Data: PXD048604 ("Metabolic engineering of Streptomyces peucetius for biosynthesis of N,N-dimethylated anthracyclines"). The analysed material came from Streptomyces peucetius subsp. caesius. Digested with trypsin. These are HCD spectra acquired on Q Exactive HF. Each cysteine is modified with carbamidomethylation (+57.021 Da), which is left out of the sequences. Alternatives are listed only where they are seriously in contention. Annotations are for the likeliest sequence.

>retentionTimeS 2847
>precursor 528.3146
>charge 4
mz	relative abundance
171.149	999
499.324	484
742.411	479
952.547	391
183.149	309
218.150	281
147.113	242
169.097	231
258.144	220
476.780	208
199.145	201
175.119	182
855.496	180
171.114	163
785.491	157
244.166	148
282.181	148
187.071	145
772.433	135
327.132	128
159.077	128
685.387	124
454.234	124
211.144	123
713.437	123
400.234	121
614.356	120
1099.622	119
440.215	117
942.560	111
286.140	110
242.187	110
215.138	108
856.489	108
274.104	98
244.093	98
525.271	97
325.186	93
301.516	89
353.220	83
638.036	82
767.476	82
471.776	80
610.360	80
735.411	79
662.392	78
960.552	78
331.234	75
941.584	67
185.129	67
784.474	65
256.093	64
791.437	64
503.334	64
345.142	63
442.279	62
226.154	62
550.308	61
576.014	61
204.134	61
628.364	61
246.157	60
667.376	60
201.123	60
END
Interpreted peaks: 147.113 y1 +K; 218.150 y2 +A; 331.234 y3 +I; 499.324 y5 +PA; 628.364 y6 +E; 742.411 y7 +N; 855.496 y8 +I; 952.547 y9 +P; 476.780 y9++; 1099.622 y10 +F; 550.308 y10++; 614.356 y11++ +K; 576.014 y16+++; 638.036 y18+++ +AD; 199.145 b2 +VV; 201.123 y2-NH3; 610.360 y6-H2O; 525.271 b6-H2O; 171.149 a2; 242.187 a3; 159.077 internal-GT; 169.097 internal-PA; 171.114 internal-VA; 183.149 internal-PI-CO; 185.129 internal-AI; 187.071 internal-AD; 211.144 internal-PI; 215.138 internal-TL; 244.093 internal-NE; 256.093 internal-DGT-H2O; 274.104 internal-DGT; 282.181 internal-PAI; 286.140 internal-VAD; 325.186 internal-PIN; 345.142 internal-ADGT; 353.220 internal-PAIA; 503.334 internal-KVKF
Rank 1: VVADGTLKVKFPINEPAIAK [tentative]; else VVADGTLKVKFPINEPALAK [tentative]
Measured neutral mass: 2109.229 Da